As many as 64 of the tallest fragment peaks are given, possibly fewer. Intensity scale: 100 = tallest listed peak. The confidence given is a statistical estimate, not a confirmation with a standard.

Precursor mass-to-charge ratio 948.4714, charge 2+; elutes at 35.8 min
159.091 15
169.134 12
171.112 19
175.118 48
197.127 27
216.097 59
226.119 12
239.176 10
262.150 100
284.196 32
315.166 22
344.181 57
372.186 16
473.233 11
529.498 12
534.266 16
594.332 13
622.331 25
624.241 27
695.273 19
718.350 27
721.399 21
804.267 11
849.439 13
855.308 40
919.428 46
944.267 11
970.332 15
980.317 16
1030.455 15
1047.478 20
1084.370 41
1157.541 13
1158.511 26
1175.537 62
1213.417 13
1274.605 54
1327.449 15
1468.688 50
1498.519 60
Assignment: TNVLGHVQQGGSPSPFDR
Confidence: firm, 99%
Not ruled out: -
Theoretical neutral mass: 1894.9286 Da; Mass error: -0.2 ppm; Explained intensity: 48%; Bonds covered: 10 of 17; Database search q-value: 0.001; Precursor neutral mass: 1894.928 Da
Ions assigned: 175.118 y1; 534.266 y4; 718.350 y6; 919.428 y9; 1047.478 y10; 1175.537 y11; 1274.605 y12; 1468.688 y14; 216.097 b2; 315.166 b3; 622.331 b6; 721.399 b7; 1030.455 y10-NH3; 1157.541 y11-H2O; 1158.511 y11-NH3; 594.332 a6; 171.112 int. LG

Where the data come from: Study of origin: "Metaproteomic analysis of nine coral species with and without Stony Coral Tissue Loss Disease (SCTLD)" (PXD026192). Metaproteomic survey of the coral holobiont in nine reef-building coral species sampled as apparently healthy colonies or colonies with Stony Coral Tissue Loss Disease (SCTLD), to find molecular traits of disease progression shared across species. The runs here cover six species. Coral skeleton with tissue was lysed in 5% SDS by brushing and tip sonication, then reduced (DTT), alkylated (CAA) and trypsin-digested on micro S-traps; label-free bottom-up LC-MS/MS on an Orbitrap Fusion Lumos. Sample conditions: organism: Dichocoenia stokesii; material: coral nubbin (tissue with skeleton). Protease used: trypsin. The experiment used Orbitrap Fusion Lumos as its mass spectrometer.